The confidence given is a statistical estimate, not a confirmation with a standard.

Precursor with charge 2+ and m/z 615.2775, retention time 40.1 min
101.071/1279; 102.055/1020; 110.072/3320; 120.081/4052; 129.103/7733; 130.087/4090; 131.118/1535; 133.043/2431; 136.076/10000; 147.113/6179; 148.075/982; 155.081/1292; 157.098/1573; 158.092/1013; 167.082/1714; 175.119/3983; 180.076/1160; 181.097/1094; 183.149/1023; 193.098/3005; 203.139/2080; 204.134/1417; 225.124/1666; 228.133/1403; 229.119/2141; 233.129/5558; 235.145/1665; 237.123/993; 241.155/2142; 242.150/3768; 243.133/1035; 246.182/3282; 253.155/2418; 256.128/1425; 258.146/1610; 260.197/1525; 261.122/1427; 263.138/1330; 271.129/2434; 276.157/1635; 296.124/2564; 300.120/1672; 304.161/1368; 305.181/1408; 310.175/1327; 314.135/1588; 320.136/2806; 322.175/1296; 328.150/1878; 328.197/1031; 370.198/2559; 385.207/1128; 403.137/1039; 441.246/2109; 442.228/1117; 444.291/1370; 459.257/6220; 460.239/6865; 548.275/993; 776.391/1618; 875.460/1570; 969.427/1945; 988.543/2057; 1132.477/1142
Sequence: PYC[Carbamidomethyl]QNC[Carbamidomethyl]FLK, 0.35; PYQC[Carbamidomethyl]KM[Oxidation]C[Carbamidomethyl]VK, 0.15; other, 0.50
Precursor neutral mass: 1228.540 Da
Peak labels (top candidate): imm. Q 101.071 | imm. F 120.081 | y1-H2O 129.103 | y1-NH3 130.087 | imm. C(cam) 133.043 | imm. Y 136.076 | y1 147.113 | a2 233.129 | y2 260.197 | b2 261.122 | b3-H2O 403.137 | y7 969.427 | y8 1132.477

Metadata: Sampled organism(s): Equus caballus. Synovial fluid treated with hyaluronidase and filtered; native or ProteoMiner-depleted; trypsin (plus Lys-C for depleted) digestion; nanoLC Q Exactive, 60, 90 or 120 min gradients. Experimental condition: material: synovial fluid; extract: ProteoMiner depleted. Proteins were subjected to digestion with trypsin. Mass spectrometer: Q Exactive.